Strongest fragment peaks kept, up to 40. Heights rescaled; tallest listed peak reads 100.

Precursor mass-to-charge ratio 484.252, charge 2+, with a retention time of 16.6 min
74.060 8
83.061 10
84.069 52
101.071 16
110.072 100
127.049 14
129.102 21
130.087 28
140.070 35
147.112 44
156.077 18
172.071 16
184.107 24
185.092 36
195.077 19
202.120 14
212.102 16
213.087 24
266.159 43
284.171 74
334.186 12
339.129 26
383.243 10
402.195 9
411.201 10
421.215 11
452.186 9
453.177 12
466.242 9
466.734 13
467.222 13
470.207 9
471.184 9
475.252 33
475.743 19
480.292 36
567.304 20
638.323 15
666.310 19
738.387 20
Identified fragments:
mz,ion
74.060,imm T
101.071,a1
110.072,imm H
129.102,y1-H2O
130.087,y1-NH3
147.112,y1
172.071,int(GN)
185.092,int(SP)
202.120,a2
212.102,b2-H2O
213.087,b2-NH3
266.159,y2-H2O
284.171,y2
334.186,int(PVH)
383.243,y3
402.195,b8-H2O 2+
411.201,b8 2+
471.184,b5-NH3
475.252,parent-H2O 2+
475.743,parent-NH3 2+
480.292,y4
666.310,b7-H2O
738.387,y7
Peptide matches:
  QTGNSPVHK (prob. 0.99)
Bonds covered: 5 of 8; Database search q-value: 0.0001; Source protein: Formate acetyltransferase (pflB, A0A0H2ZQE4); Position in protein: 617-625; Protein's organism: Streptococcus pneumoniae; Precursor neutral mass: 966.489 Da

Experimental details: Species listed for the study: Streptococcus pneumoniae TIGR4 and Streptococcus pneumoniae D39. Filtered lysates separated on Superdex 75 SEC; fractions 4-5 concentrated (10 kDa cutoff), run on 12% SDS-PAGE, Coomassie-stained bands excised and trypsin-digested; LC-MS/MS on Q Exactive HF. The sample was digested using trypsin. Spectrometer: Q Exactive HF.